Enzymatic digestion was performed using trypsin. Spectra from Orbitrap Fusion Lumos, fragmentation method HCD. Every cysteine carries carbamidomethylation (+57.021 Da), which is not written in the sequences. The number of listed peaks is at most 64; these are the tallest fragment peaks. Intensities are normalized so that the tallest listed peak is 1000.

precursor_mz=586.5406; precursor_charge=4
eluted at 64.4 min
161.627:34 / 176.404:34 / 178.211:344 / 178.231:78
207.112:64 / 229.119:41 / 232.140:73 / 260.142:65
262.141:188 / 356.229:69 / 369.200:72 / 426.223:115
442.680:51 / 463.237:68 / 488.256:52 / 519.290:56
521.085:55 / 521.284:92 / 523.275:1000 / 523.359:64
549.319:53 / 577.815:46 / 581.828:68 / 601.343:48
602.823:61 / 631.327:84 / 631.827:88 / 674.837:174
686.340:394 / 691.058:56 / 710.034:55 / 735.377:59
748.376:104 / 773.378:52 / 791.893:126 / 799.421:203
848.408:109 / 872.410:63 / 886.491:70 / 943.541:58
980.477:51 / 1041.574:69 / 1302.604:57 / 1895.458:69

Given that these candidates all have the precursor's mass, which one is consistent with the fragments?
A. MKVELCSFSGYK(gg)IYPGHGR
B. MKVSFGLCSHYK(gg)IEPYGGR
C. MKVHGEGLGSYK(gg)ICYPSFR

Answer: A

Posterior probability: 99%
Peak identities:
y2 +GR: 232.14
y3 +H: 369.20
y4 +G: 426.22
y5 +P: 523.28
y5^2: 262.14
y6 +Y: 686.34
y7 +I: 799.42
y8 +K(gg): 1041.57
y8^2: 521.28
y9^2 +Y: 602.82
y10^2 +G: 631.33
y11^2 +S: 674.84
y12^2 +F: 748.38
y13^2 +S: 791.89
b2 +MK: 260.14
b4 +VE: 488.26
b5 +L: 601.34
b7 +CS: 848.41
b11: 1302.60
internal-VE: 229.12
internal-K(gg)I: 356.23
internal-YK(gg)I: 519.29
y10^2 iso1: 631.83